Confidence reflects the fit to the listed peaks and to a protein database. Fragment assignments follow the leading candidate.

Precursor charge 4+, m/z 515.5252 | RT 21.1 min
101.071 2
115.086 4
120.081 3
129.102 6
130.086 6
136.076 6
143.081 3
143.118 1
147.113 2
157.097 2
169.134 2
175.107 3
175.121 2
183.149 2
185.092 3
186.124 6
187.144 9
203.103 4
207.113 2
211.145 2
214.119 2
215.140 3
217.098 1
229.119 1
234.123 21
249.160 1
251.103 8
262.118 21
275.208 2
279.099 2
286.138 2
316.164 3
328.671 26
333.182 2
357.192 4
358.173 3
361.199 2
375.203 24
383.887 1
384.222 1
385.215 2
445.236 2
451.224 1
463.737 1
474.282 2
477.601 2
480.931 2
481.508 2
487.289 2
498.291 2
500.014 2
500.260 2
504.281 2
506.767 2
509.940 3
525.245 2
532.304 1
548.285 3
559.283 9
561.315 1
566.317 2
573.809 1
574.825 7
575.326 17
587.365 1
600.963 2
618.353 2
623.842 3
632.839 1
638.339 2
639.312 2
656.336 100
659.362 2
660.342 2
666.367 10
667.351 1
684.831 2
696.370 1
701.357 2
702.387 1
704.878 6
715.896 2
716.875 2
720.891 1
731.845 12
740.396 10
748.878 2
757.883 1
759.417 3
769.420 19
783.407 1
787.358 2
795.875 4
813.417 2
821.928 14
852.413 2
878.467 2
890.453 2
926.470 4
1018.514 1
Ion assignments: 129.102 = y(1)-18, 130.086 = y(1)-17, 136.076 = Y immonium, 147.113 = y(1), 175.107 = a(2), 185.092 = b(2)-18, 203.103 = b(2), 275.208 = y(2), 286.138 = b(3)-18, 487.289 = y(4), 548.285 = y(13)^3+, 561.315 = y(9)^2+, 696.370 = y(11)-17^2+, 704.878 = y(11)^2+, 740.396 = y(12)^2+, 813.417 = y(13)-17^2+, 821.928 = y(13)^2+, 878.467 = y(14)^2+
Top hit: TTTLYAC[Propionamide]LNHINRPDKK
Probability: 40%
Next best: none found

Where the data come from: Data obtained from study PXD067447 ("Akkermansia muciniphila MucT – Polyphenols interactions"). Material from Akkermansia muciniphila ATCC BAA-835 was analysed. Recorded for this sample: strain: MucT (ATCC BAA-835); material: cells; medium: basal medium; treatment: vehicle control; time: 12 h. The enzyme used for digestion was trypsin. MS2 spectra: HCD, acquired on Orbitrap Exploris 480.